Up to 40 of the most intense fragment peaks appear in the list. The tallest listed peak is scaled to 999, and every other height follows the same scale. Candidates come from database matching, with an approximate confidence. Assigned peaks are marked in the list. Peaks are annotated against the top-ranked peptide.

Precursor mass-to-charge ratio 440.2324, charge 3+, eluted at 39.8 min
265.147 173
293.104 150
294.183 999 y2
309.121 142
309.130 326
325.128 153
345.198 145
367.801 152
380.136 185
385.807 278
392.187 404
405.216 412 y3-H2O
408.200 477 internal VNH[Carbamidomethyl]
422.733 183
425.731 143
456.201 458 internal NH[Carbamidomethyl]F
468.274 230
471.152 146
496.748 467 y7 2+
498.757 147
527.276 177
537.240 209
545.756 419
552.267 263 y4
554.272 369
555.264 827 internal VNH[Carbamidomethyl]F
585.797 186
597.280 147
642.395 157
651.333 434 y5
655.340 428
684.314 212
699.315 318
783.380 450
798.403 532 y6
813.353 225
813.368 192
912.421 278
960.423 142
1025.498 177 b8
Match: LVNH[Carbamidomethyl]FVEEFK
Probability: 75%
Other candidates: [Carbamidomethyl]-LVNHFVEEFK (10%)
The fragments leave the site open.
Protein match: Heat shock 70 kDa protein 1A (HSPA1A, P0DMV8); Taxon: Homo sapiens

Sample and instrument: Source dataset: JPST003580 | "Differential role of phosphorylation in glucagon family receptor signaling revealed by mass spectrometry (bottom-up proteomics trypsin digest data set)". Taxon: Homo sapiens. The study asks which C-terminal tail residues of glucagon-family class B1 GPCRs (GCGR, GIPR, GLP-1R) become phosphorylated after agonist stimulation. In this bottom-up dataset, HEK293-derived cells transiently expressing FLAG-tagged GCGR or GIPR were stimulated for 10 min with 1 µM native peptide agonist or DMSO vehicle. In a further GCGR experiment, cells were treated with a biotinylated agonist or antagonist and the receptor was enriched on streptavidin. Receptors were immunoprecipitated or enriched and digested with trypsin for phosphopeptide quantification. Sample conditions: strain: FreeStyle 293-F; material: cells; treatment: glucagon (1-29); dose: 1 µM; time: 10 min. enzyme=trypsin.